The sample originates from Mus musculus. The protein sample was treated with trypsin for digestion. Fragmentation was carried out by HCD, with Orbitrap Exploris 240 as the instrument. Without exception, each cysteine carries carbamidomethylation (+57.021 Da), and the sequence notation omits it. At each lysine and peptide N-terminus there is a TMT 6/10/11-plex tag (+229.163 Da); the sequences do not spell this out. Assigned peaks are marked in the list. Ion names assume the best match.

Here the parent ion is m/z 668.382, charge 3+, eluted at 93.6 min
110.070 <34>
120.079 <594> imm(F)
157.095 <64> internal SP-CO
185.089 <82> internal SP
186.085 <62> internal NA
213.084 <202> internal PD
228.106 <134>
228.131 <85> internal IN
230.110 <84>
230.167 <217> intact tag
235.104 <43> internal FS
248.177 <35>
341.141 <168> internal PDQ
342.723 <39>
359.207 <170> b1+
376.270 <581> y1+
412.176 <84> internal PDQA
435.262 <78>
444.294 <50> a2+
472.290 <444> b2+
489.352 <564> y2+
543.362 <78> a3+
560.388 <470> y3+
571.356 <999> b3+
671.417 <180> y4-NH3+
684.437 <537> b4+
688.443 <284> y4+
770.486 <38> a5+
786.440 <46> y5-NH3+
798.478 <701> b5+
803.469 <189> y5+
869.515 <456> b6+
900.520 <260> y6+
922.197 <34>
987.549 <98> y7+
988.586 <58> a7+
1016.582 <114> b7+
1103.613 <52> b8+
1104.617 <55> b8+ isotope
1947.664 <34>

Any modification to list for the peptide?
Nope.

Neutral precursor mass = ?
In daltons, 2002.124, from (m/z − 1.00728) × 3.

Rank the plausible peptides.
ELVINAFSPDQALK (confidence 0.99)